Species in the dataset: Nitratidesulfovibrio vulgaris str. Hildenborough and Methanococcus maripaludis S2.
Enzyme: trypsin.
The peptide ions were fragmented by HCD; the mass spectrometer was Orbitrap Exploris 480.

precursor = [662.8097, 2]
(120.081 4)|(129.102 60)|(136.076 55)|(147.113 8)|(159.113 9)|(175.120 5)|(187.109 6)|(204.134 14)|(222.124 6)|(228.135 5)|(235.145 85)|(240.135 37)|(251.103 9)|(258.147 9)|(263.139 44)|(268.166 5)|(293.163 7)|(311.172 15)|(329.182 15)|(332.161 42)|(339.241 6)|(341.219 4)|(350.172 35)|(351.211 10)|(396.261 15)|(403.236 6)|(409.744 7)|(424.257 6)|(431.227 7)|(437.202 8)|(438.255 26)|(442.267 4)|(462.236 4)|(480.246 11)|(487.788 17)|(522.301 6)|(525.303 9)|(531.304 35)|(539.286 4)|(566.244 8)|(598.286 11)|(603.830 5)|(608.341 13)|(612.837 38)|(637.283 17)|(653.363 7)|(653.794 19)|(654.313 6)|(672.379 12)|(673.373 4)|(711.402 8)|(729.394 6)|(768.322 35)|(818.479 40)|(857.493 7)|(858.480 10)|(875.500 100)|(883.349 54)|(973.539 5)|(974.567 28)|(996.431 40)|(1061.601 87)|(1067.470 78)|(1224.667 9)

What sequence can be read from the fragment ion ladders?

Precursor (2+) at m/z 662.8097: neutral mass 1323.605 Da.

y series read C-terminus first; origin at water plus a proton (19.018):
y1 175.120: +156.102 = R
y3 437.202: +262.082 = a mass that would fit D + F, or D + M(+15.99), or M + M
y4 566.244: +129.042 = E
y5 637.283: +71.039 = A
y6 768.322: +131.039 = M
y7 883.349: +115.027 = D
y8 996.431: +113.082 = L/I
y9 1067.470: +71.039 = A
Step from the last y ion to MH+: 257.14 = a mass that would fit E + K, or R + T

The b ions, taken from the N-terminus, build up from a proton (1.007):
b2 258.147: +257.140 = a mass that would fit E + K, or R + T
b3 329.182: +71.035 = A
b4 442.267: +113.085 = L/I

From these steps alone: [257.140 Da]ALDMAE[262.082 Da]R. Each L may be isoleucine.

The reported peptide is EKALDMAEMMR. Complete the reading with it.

EK accounts for the 257.140 gap (calc. 257.138).
MM accounts for the 262.082 gap (calc. 262.081).
Total: 1323.599 Da calculated, 1323.605 Da from the precursor.

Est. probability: 0.99
Assigned peaks:
175.12: y1
240.14: b2-H2O
258.15: b2
311.17: b3-H2O
329.18: b3
424.26: b4-H2O
437.20: y3
442.27: b4
539.29: b5-H2O
566.24: y4
598.29: y10++
637.28: y5
768.32: y6
883.35: y7
996.43: y8
1067.47: y9
Likely also present: VYSVGPLKEFGK [z=2] - y1 147.11, y2 204.13, b2 263.14, b3 350.17, y4 480.25, y5 608.34, y7 818.48, y8 875.50, b9 973.54, y9 974.57, y10 1061.60, y11 1224.67